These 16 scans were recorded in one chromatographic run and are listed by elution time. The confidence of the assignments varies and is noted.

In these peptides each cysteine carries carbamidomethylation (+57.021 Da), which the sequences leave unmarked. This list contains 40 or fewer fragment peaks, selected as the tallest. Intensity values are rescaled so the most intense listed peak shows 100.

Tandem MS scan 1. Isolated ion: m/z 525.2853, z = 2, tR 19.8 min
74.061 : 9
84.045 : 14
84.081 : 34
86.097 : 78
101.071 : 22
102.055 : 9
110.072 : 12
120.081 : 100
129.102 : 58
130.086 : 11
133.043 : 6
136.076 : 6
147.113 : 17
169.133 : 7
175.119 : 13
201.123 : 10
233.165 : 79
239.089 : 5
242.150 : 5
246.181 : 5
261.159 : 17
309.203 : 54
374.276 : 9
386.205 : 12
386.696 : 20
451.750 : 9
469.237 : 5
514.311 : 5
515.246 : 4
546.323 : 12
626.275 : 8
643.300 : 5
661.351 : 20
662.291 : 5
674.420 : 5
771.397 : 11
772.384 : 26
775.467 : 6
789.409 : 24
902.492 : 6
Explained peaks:
  147.113 y1
  246.181 y2
  374.276 y3
  546.323 y5
  661.351 y6
  789.409 y7
  902.492 y8
  451.750 y8^2
  261.159 b2
  129.102 y1-18
  130.086 y1-17
  771.397 y7-18
  772.384 y7-17
  386.205 y7-18^2
  386.696 y7-17^2
  233.165 a2
  242.150 internal LQ
  84.045 immonium Q-17
  84.081 immonium K-17
  86.097 immonium L/I
  101.071 immonium Q
  120.081 immonium F
Best candidate: FLQDGDKVK
Certainty: confident, 99%

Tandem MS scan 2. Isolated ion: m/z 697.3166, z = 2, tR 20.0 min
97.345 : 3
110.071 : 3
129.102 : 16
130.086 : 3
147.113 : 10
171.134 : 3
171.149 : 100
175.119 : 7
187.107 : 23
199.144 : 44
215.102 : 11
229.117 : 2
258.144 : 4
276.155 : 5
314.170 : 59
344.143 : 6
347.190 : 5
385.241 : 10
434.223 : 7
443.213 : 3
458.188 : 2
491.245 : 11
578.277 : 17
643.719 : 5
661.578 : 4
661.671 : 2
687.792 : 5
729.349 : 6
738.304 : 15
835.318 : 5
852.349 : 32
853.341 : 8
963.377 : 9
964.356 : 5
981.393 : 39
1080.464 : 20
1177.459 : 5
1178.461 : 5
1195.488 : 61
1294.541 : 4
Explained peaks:
  147.113 y1
  276.155 y2
  347.190 y3
  434.223 y4
  491.245 y5
  578.277 y6
  738.304 y7
  852.349 y8
  981.393 y9
  1080.464 y10
  1195.488 y11
  199.144 b2
  314.170 b3
  129.102 y1-18
  130.086 y1-17
  258.144 y2-18
  835.318 y8-17
  963.377 y9-18
  1178.461 y11-17
  171.149 a2
  187.107 internal VD-28
  215.102 internal VD
  229.117 internal VE
  344.143 internal DVE
  443.213 internal VDVE
  458.188 internal DVEN
Best candidate: VVDVENCSGSAEK
Certainty: confident, 99%

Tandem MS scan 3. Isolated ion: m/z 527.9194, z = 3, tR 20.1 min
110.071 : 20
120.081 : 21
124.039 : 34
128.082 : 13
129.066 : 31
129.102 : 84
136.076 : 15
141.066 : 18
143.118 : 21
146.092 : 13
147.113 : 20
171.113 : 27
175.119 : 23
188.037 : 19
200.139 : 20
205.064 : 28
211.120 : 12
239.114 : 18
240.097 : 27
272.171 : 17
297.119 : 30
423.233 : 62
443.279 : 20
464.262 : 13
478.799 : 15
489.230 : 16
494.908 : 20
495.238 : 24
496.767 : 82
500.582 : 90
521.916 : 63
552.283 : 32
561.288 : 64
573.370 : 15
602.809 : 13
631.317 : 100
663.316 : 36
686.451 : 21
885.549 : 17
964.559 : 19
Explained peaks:
  175.119 y1
  272.171 y2
  423.233 y8^2
  496.767 y9^2
  561.288 y10^2
  663.316 y12^2
  552.283 y10-18^2
  631.317 y12-64^2
  239.114 b2-18
  240.097 b2-17
  297.119 b3-17
  521.916 parent-18^3
  120.081 immonium F
Best candidate: QQGM(ox)EFGTTTGRPR
Certainty: fairly confident, 90%

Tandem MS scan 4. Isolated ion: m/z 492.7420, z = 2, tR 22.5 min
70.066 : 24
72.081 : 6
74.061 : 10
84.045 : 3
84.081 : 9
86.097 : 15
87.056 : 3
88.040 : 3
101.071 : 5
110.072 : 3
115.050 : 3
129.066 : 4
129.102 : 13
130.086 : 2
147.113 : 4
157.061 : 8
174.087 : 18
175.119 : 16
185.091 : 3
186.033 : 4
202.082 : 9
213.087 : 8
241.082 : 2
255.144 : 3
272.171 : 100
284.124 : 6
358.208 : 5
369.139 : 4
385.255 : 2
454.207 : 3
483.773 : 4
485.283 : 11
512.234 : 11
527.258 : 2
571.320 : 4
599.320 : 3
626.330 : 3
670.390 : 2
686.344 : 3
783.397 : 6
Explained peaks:
  175.119 y1
  272.171 y2
  571.320 y5
  686.344 y6
  783.397 y7
  202.082 b2
  255.144 y2-17
  87.056 a1
  174.087 a2
  185.091 internal SP
  213.087 internal PD
  284.124 internal PDA
  512.234 internal PDALD
  70.066 immonium P
  86.097 immonium L/I
  88.040 immonium D
Best candidate: NSPDALDPR
Certainty: confident, 99%

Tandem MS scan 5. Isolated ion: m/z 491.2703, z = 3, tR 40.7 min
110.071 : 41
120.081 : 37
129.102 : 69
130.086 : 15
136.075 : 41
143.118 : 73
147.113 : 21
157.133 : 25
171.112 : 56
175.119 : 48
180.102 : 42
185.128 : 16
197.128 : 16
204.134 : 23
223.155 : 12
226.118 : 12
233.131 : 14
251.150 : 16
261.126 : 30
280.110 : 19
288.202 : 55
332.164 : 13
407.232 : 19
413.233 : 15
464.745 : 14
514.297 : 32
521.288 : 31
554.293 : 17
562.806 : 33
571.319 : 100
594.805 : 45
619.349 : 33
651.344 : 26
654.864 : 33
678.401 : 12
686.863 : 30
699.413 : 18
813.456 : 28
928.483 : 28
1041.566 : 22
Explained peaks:
  175.119 y1
  288.202 y2
  514.297 y4
  571.319 y5
  699.413 y6
  813.456 y7
  407.232 y7^2
  928.483 y8
  464.745 y8^2
  1041.566 y9
  521.288 y9^2
  594.805 y10^2
  651.344 y11^2
  686.863 y12^2
  171.112 b2
  554.293 y5-17
  562.806 y10-64^2
  619.349 y11-64^2
  654.864 y12-64^2
  143.118 a2
  157.133 internal AL-28
  185.128 internal AL
  233.131 internal LM(ox)-28
  261.126 internal LM(ox)
  332.164 internal ALM(ox)
Best candidate: VALM(ox)LDNKGPEIR
Certainty: confident, 99%

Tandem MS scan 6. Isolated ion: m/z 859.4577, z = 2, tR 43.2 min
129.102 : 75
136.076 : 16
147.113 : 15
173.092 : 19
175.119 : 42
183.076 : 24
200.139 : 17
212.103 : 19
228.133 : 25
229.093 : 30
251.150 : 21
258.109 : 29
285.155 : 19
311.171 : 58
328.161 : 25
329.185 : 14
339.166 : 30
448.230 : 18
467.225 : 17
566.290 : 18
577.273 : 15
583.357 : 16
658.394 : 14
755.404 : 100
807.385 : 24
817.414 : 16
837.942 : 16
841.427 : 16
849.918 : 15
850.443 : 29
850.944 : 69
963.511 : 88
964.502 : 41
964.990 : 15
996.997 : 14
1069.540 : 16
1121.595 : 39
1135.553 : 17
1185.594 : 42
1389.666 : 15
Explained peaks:
  175.119 y1
  963.511 y9
  1135.553 y11
  583.357 b5
  755.404 b7
  850.944 parent-17^2
Best candidate: RALLEGDSEGVTTLTR
Certainty: tentative, 60%
Also possible: anything else - tentative, 40%

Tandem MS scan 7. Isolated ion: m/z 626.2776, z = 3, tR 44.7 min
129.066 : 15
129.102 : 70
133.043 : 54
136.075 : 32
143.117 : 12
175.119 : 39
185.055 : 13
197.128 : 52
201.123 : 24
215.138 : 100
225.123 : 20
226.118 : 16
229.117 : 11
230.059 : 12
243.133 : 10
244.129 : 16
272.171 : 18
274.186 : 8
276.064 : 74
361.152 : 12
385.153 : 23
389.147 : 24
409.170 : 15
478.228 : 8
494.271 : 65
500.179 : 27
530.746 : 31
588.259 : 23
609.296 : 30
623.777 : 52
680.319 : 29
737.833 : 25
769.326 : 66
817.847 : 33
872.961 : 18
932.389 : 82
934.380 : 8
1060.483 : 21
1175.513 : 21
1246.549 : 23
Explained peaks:
  175.119 y1
  274.186 y2
  494.271 y4
  609.296 y5
  769.326 y6
  932.389 y7
  1060.483 y8
  530.746 y8^2
  1175.513 y9
  588.259 y9^2
  1246.549 y10
  623.777 y10^2
  680.319 y11^2
  737.833 y12^2
  817.847 y13^2
  243.133 b2
  225.123 b2-18
  385.153 b3-18
  500.179 b4-18
  215.138 a2
  201.123 internal DI-28
  229.117 internal DI
  244.129 internal DK
  276.064 internal CD
  389.147 internal ICD
  478.228 internal ADKY
  133.043 immonium C(cam)
  136.075 immonium Y
Best candidate: EICDIADKYCDGYVR
Certainty: confident, 99%

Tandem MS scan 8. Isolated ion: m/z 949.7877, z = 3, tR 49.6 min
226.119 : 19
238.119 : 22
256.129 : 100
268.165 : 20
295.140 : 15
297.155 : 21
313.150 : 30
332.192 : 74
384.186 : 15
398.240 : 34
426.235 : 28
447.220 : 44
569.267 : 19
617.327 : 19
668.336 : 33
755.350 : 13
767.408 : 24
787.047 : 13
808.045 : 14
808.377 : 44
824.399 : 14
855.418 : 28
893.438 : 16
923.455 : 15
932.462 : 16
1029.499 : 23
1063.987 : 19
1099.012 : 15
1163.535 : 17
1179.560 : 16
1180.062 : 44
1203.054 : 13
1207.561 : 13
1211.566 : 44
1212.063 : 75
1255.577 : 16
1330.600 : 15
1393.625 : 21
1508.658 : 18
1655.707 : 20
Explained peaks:
  332.192 y3
  447.220 y4
  617.327 y6
  1207.561 y11
  1393.625 y13
  1508.658 y14
  1655.707 y15
  1099.012 y21^2
  1211.566 y24^2
  268.165 b3
  426.235 b5
  1179.560 y24-64^2
  1203.054 y24-17^2
  1330.600 y27-17^2
  398.240 a5
  226.119 internal PGA
  238.119 internal PAS-18
  256.129 internal PAS
  297.155 internal PGAA
  313.150 internal ASPG
  384.186 internal PGAAS
  1180.062 y24-64^2+i
  1212.063 y24^2+i
Best candidate: GLPASPGAASGQVVFDADDAEKM(ox)GLDGQK
Certainty: fairly confident, 90%

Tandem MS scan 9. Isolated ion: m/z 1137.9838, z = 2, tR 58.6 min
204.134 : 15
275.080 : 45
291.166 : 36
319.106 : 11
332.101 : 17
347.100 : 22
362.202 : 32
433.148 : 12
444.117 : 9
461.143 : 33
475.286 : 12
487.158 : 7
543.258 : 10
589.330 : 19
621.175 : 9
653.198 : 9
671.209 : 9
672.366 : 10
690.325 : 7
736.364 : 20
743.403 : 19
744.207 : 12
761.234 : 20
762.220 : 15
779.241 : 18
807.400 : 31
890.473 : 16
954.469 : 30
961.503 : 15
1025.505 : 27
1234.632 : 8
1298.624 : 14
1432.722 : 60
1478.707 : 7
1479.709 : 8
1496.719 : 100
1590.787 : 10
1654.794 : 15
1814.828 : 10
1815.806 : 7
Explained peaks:
  204.134 y2
  291.166 y3
  362.202 y4
  475.286 y5
  589.330 y6
  736.364 y7
  807.400 y8
  954.469 y9
  1025.505 y10
  1298.624 y12
  1496.719 y14
  1654.794 y16
  1814.828 y17
  275.080 b2
  332.101 b3
  461.143 b4
  621.175 b5
  779.241 b7
  672.366 y7-64
  743.403 y8-64
  890.473 y9-64
  961.503 y10-64
  1432.722 y14-64
  1478.707 y14-18
  1590.787 y16-64
  444.117 b4-17
  761.234 b7-18
  762.220 b7-17
  433.148 a4
  319.106 internal CGT
  347.100 internal CGE
  543.258 internal PTCLA
  690.325 internal PTCLAF
  1479.709 y14-18+i
Best candidate: NCGECGTPTCLAFAM(ox)NLASGK
Certainty: confident, 99%

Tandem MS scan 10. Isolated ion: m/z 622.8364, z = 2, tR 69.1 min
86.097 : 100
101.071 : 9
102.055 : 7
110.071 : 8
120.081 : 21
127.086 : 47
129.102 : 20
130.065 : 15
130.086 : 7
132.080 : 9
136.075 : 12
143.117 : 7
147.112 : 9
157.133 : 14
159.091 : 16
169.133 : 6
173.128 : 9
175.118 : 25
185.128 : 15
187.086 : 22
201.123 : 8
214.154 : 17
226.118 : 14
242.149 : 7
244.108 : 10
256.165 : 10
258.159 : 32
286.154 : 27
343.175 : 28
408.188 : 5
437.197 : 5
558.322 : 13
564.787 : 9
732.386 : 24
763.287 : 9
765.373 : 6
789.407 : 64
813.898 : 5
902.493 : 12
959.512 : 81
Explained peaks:
  175.118 y1
  437.197 y3
  732.386 y6
  789.407 y7
  902.493 y8
  959.512 y9
  286.154 b2
  343.175 b3
  564.787 y10-17^2
  258.159 a2
  244.108 internal WG
  86.097 immonium L/I
  159.091 immonium W
Best candidate: VWGIGPVVMMR
Certainty: confident, 99%

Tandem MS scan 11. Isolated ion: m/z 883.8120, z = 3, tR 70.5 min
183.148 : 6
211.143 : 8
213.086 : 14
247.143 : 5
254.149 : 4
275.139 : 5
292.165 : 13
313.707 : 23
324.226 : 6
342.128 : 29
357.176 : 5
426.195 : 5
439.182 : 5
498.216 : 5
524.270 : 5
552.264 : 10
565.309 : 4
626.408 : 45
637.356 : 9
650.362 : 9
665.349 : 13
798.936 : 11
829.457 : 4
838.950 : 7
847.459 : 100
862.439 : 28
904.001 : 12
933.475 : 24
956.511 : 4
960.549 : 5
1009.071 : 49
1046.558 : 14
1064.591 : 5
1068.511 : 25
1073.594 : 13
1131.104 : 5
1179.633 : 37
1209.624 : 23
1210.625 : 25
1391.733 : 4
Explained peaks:
  626.408 y5
  313.707 y5^2
  798.936 y14^2
  847.459 y15^2
  904.001 y16^2
  960.549 y17^2
  1009.071 y18^2
  1073.594 y19^2
  1131.104 y20^2
  1179.633 y21^2
  829.457 y22^3
  292.165 b2
  956.511 b8
  838.950 y15-17^2
  1064.591 y19-18^2
  275.139 b2-17
  183.148 internal PL-28
  211.143 internal PL
  213.086 internal PD
  324.226 internal PLL
  342.128 internal PDE
  439.182 internal PDEP
  552.264 internal PDEPL
  665.349 internal PDEPLL
Best candidate: YKPDEPLLPPPWTGFIGDPVVRR
Certainty: fairly confident, 90%
Probable co-eluting peptide: AGIDSIYLAPDFASAVR [z=2] - b4 357.176, y6 650.362, y8 862.439, y9 933.475, y10 1046.558, y11 1209.624

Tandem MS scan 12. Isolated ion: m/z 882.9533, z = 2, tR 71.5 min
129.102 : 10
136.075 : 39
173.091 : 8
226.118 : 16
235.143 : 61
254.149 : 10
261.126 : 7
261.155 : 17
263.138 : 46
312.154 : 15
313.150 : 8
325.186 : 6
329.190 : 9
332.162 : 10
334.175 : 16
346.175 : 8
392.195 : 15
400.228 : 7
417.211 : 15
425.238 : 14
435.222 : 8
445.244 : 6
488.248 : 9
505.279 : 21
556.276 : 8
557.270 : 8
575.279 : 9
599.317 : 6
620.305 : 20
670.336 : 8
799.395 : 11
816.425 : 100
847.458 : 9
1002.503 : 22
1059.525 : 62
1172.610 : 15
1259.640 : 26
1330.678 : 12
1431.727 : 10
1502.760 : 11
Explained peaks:
  261.155 y2
  392.195 y3
  505.279 y4
  620.305 y5
  816.425 y7
  1002.503 y8
  1059.525 y9
  1172.610 y10
  1259.640 y11
  1330.678 y12
  1431.727 y13
  1502.760 y14
  263.138 b2
  334.175 b3
  435.222 b4
  129.102 y1-18
  799.395 y7-17
  417.211 b4-18
  488.248 b5-18
  575.279 b6-18
  235.143 a2
  173.091 internal AT
  312.154 internal PVD
  425.238 internal PVDL
  556.276 internal PVDLM
  136.075 immonium Y
Best candidate: YVATASIGWPVDLMNK
Certainty: confident, 99%

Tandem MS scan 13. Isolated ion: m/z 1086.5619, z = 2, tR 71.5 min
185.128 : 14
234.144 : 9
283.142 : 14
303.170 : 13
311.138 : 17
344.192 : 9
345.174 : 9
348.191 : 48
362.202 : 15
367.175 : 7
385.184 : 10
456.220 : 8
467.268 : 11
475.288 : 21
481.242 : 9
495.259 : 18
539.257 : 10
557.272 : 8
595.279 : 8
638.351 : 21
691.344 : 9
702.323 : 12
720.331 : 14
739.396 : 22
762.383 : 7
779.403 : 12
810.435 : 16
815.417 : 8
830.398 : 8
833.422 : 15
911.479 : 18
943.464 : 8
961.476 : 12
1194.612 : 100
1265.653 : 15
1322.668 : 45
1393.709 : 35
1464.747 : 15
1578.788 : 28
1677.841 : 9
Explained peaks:
  234.144 y2
  362.202 y3
  475.288 y4
  638.351 y5
  739.396 y6
  810.435 y7
  911.479 y8
  1194.612 y10
  1265.653 y11
  1322.668 y12
  1393.709 y13
  1464.747 y14
  1578.788 y15
  185.128 b2
  348.191 b3
  495.259 b4
  779.403 b7
  344.192 y3-18
  345.174 y3-17
  691.344 b6-17
  762.383 b7-17
  833.422 b8-17
  961.476 b10-17
  467.268 a4
  283.142 internal YF-28
  311.138 internal YF
  367.175 internal PWT-18
  385.184 internal PWT
  456.220 internal APWT
  557.272 internal PWTAT
  720.331 internal PWTATY
Best candidate: ALYFVNAAGAPWTATYIQSK
Certainty: confident, 99%

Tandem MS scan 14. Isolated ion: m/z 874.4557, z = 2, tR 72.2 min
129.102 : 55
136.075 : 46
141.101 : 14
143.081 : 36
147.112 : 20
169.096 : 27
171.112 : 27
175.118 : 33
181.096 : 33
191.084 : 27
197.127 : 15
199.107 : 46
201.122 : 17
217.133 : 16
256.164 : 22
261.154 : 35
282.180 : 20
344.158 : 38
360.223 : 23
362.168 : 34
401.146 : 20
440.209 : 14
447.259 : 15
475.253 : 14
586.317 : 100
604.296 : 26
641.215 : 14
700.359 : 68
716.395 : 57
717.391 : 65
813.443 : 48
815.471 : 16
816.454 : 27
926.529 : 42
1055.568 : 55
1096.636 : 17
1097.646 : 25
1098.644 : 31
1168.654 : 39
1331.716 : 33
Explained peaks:
  147.112 y1
  261.154 y2
  360.223 y3
  586.317 y5
  700.359 y6
  813.443 y7
  926.529 y8
  1055.568 y9
  1168.654 y10
  1331.716 y11
  129.102 y1-18
  191.084 a2
  171.112 internal PT-28
  181.096 internal PT-18
  199.107 internal PT
  344.158 internal PTY-18
  362.168 internal PTY
  440.209 internal NPEV
  475.253 internal PTYL
  604.296 internal PTYLE
  136.075 immonium Y
Best candidate: SMPTYLELLNPEVNK
Certainty: fairly confident, 90%

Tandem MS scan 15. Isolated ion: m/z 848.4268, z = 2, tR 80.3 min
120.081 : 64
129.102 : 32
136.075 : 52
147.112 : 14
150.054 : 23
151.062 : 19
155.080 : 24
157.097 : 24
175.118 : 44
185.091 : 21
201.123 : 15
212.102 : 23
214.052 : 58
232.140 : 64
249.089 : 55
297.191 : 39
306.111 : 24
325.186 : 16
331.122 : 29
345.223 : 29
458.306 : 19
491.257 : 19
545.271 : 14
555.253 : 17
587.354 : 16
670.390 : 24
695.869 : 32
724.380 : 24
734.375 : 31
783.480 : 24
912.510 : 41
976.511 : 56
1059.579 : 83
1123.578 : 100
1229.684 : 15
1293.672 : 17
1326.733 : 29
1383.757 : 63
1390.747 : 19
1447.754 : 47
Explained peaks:
  175.118 y1
  232.140 y2
  345.223 y3
  458.306 y4
  587.354 y5
  976.511 y8
  1123.578 y9
  1293.672 y11
  695.869 y12^2
  1447.754 y13
  724.380 y13^2
  249.089 b2
  306.111 b3
  670.390 y6-64
  912.510 y8-64
  1059.579 y9-64
  1229.684 y11-64
  1326.733 y12-64
  1383.757 y13-64
  185.091 b2-64
  555.253 b6-18
  155.080 internal GP
  212.102 internal GPG
  325.186 internal GPGL
  120.081 immonium F
Best candidate: TM(ox)GPGLFEIM(ox)ELLGR
Certainty: confident, 99%

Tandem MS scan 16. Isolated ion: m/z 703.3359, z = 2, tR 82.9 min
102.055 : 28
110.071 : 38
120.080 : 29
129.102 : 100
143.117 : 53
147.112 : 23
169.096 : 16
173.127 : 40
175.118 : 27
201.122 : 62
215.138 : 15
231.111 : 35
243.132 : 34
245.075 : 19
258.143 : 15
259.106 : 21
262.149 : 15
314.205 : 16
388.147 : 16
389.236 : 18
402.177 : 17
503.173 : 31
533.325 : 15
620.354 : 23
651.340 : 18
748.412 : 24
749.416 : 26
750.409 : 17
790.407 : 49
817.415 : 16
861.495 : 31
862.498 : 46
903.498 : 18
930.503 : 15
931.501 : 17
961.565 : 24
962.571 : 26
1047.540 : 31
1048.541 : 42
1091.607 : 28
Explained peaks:
  147.112 y1
  389.236 y3
  790.407 y6
  903.498 y7
  259.106 b2
  388.147 b3
  503.173 b4
  129.102 y1-18
  258.143 y2-18
  231.111 a2
  402.177 internal ICQ
  102.055 immonium E
  120.080 immonium F
Best candidate: (pyro)-QFEDICQLLEK
Certainty: confident, 99%
Probable co-eluting peptide: FRGDLDLLKPALDFLESR [z=3] - y1 175.118, y2 262.149, y5 651.340, b7 817.415, b8 930.503, y9 1047.540

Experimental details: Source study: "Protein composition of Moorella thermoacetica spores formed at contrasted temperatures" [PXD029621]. Taxonomy: Moorella thermoacetica ATCC 39073. Experimental condition: strain: ATCC 39073; material: spores; treatment: sporulation at 55 °C; medium: meat liver agar; extract: total spore protein extract. The proteins had been digested by trypsin. Instrument = Exactive Plus; fragmentation = HCD.